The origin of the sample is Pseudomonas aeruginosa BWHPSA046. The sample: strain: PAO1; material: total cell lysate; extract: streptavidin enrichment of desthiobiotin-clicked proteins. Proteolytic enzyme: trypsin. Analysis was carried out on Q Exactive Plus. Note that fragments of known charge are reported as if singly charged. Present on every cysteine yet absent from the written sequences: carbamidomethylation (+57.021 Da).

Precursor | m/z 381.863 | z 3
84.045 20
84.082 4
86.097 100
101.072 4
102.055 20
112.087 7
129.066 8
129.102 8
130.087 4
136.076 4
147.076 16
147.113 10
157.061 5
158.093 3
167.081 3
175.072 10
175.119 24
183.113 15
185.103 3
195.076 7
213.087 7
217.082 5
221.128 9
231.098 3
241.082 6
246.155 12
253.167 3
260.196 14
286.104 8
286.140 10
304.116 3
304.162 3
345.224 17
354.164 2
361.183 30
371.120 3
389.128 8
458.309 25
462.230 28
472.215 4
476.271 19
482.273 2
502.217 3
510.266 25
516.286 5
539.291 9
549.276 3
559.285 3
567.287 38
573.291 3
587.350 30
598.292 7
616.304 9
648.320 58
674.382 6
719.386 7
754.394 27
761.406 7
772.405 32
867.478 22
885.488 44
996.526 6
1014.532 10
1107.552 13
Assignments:
| m/z | ion |
|---|---|
| 84.045 | imm E-H2O |
| 86.097 | imm L/I |
| 102.055 | a1 |
| 112.087 | imm R-NH3 |
| 158.093 | y1-NH3 |
| 175.119 | y1 |
| 231.098 | a2 |
| 241.082 | b2-H2O |
| 304.162 | y2 |
| 354.164 | b3-H2O |
| 361.183 | y3 |
| 462.230 | y4 |
| 510.266 | b4-H2O |
| 559.285 | y5 |
| 567.287 | b5-H2O |
| 598.292 | y6-H2O |
| 616.304 | y6 |
| 754.394 | y7-H2O |
| 772.405 | y7 |
| 867.478 | y8-H2O |
| 885.488 | y8 |
| 996.526 | y9-H2O |
| 1014.532 | y9 |
Best hit: EELRGPTGER, probability 99%
PTMs: none | Theoretical neutral mass: 1142.5680 Da | Backbone bonds with an ion: 9 of 9 | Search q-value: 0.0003 | Neutral mass: 1142.567 Da | Residues whose order the peaks leave open: none